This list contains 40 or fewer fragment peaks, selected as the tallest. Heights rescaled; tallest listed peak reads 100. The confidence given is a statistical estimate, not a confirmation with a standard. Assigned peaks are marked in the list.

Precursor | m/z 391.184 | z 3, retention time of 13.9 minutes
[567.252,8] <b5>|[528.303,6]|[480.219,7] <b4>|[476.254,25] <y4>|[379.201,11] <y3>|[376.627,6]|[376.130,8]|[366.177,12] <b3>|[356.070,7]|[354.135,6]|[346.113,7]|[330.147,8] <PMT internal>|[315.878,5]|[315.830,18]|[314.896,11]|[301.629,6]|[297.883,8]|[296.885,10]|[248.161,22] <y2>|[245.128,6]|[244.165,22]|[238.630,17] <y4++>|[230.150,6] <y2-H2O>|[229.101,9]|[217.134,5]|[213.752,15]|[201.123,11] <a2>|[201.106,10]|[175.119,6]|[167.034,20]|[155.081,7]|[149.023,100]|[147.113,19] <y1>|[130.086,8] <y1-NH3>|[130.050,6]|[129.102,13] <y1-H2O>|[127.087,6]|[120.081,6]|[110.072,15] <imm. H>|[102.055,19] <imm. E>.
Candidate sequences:
1. DLHNSEPMTK | confident, 99%
Monoisotopic mass: 1170.5339 Da; Matched intensity: 39%; Cleavages seen: 7 of 9; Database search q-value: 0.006; Measured neutral mass: 1170.530 Da

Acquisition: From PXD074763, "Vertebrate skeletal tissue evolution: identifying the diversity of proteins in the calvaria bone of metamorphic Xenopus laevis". The sample was obtained from Xenopus laevis. Conditions of this sample: material: calvaria bone (frontoparietal); time: stage NF60 (metamorphic tadpole). Enzymatic digestion was performed using trypsin. Precursors were fragmented using HCD; instrument: Q Exactive HF-X.